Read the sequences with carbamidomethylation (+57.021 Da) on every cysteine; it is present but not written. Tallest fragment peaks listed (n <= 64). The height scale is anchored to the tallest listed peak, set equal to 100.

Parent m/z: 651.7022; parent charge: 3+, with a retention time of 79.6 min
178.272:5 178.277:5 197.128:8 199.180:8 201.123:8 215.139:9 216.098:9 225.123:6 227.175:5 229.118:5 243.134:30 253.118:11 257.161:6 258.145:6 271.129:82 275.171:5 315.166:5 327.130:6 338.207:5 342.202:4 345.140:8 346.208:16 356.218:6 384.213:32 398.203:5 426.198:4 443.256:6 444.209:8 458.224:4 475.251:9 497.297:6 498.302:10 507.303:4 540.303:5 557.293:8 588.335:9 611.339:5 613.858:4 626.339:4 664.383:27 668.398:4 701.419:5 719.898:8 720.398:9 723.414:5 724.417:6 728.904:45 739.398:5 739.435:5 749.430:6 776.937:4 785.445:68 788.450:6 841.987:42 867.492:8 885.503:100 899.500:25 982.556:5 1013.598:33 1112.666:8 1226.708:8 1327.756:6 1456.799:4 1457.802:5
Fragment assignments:
199.180,II-CO internal
201.123,SI internal
216.098,TN internal
227.175,II internal
229.118,DI internal
243.134,a2
253.118,b2-H2O
257.161,y2-H2O
258.145,y2-NH3
271.129,b2
275.171,y2
315.166,TNV internal
327.130,ETN-H2O internal
342.202,DII internal
345.140,ETN internal
346.208,y3
356.218,a3
384.213,b3
443.256,y8++
444.209,ETNV internal
458.224,y4-NH3
475.251,y4
497.297,b4
498.302,y9-H2O++
507.303,y9++
540.303,PSILE internal
588.335,y5
611.339,PSILEA internal
613.858,y11++
626.339,b5
664.383,y12++
701.419,y6
719.898,y13-H2O++
720.398,y13-H2O++ 13C
728.904,y13++
776.937,y14-NH3++
785.445,y14++
788.450,y7
841.987,y15++
867.492,y8-H2O
885.503,y8
899.500,y16++
1013.598,y9
1112.666,y10
1226.708,y11
1327.756,y12
1456.799,y13
1457.802,y13 13C
Candidate sequences:
  [Acetyl]-LDIIETNVKPSILEAQK [75%]
Measured neutral mass: 1952.085 Da

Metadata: The protein sample was treated with trypsin for digestion. Acquisition instrument: Orbitrap Fusion Lumos.